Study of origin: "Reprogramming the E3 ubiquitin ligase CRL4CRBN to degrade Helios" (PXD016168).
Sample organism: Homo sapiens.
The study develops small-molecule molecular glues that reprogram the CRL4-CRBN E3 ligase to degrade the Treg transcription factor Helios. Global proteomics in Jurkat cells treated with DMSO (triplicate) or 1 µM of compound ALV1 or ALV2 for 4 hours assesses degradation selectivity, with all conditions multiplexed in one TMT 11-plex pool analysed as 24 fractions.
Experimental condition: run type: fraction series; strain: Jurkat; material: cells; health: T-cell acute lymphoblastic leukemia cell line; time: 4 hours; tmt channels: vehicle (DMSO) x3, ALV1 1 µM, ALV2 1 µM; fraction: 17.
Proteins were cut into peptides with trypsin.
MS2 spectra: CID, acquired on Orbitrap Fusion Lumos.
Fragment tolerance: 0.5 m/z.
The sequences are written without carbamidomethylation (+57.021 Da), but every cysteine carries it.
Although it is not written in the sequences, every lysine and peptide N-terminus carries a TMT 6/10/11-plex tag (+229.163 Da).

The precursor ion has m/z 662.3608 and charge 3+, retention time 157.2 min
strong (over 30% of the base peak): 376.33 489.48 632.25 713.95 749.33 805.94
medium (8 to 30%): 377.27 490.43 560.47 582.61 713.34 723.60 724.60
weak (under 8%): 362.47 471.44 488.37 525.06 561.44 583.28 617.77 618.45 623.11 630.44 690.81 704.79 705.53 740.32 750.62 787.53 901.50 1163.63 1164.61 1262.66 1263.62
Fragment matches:
  376.33 y1 +K
  489.48 y2 +I
  560.47 y3 +A
  723.60 y4 +Y
  362.47 y4(2+)
  901.50 b6
  525.06 b7(2+) +F
  1163.63 b8 +D
  582.61 b8(2+)
  1262.66 b9 +V
  632.25 b9(2+)
  713.34 b10(2+) +Y
  749.33 y11(2+) or b11(2+)
  377.27 y1 M+1
  490.43 y2 M+1
  561.44 y3 M+1
Candidate sequences:
1. EEGIENFDVYAIK	99%
Monoisotopic mass: 1984.0559 Da; Backbone bonds with an ion: 7 of 12; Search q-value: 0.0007; Source protein: Hydroxysteroid dehydrogenase-like protein 2 (HSDL2, Q6YN16); Position in protein: 251-263; Neutral mass: 1984.061 Da